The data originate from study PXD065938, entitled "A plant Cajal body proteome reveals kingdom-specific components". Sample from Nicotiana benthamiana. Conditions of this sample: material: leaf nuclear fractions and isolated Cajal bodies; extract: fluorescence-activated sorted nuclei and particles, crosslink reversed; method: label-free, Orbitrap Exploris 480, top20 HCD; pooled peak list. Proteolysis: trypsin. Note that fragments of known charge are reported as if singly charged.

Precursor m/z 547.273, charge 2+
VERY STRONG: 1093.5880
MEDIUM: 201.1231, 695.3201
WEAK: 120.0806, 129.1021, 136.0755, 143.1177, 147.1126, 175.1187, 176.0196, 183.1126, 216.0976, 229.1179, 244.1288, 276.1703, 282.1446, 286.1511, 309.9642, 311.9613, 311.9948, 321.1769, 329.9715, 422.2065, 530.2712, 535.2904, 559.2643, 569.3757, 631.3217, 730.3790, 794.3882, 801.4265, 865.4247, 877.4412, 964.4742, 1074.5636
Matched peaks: 695.3201 -> y5, 201.1231 -> a2, 865.4247 -> y7, 794.3882 -> y6, 129.1021 -> y1-H2O, 801.4265 -> y7-CH4SO, 631.3217 -> y5-CH4SO, 147.1126 -> y1, 229.1179 -> b2, 422.2065 -> y3, 535.2904 -> y4, 282.1446 -> b3-H2O
Potential peptides:
1) EVAVC[Carbamidomethyl]LM[Oxidation]QK (99%)
Chemical formula: C45H80N12O15S2; Share of listed intensity explained: 18%